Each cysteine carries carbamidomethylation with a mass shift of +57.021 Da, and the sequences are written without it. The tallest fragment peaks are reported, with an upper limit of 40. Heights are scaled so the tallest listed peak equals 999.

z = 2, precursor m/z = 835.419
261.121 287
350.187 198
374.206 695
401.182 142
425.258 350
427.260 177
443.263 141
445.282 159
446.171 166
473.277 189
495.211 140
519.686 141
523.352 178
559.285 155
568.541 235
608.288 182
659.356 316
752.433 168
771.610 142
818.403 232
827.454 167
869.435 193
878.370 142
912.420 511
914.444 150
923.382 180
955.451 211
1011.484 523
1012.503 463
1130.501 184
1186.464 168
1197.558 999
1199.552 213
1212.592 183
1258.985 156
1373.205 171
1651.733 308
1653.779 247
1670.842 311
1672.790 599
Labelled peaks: 261.121 b2, 374.206 b3, 425.258 y3, 445.282 a4, 473.277 b4, 659.356 b5, 912.420 y7, 1011.484 y8, 1197.558 y9
Proposed sequence: (+26)-SFLVWVNEEDHLR
Reliability: tentative, 60%

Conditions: Sample from Mus musculus. Recorded for this sample: material: sperm from caudal epididymis; time: 8 weeks old; multiplexed genotypes: Tmem232 knockout and wild type. The protein sample was treated with trypsin for digestion. For these measurements the instrument was timsTOF Pro. Where isotope peaks gave a fragment's charge, it was converted to its singly charged m/z.